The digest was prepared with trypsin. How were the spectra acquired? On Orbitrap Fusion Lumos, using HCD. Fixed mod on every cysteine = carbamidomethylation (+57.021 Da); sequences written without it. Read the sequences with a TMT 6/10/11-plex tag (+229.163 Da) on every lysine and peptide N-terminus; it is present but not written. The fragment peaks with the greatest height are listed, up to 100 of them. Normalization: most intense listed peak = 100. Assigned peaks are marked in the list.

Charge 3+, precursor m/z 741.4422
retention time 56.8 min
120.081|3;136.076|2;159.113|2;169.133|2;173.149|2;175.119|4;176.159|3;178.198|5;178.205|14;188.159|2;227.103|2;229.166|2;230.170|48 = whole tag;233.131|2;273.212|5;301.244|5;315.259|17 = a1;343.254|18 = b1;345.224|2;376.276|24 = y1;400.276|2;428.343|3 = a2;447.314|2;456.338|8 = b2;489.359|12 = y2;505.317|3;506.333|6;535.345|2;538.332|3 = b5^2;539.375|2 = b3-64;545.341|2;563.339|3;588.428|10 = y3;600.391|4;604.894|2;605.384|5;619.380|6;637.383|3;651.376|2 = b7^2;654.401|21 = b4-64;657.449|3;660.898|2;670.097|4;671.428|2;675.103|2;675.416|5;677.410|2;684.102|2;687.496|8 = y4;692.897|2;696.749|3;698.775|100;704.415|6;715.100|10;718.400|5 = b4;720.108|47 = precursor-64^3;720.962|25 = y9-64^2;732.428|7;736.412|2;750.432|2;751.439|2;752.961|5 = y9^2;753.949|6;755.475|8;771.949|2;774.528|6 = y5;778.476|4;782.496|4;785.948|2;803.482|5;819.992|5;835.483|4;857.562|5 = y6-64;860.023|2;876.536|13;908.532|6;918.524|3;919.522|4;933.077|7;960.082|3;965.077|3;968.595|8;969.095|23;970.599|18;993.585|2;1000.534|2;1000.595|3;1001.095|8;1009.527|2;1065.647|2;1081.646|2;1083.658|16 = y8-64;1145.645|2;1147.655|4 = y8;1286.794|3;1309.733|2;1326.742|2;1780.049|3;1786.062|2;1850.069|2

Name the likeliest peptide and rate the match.
ILM[Oxidation]DKPEM[Oxidation]SVVLK (prob. 0.99)

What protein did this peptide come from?
Puromycin-sensitive aminopeptidase (Npepps, Q11011), residues 560 to 572.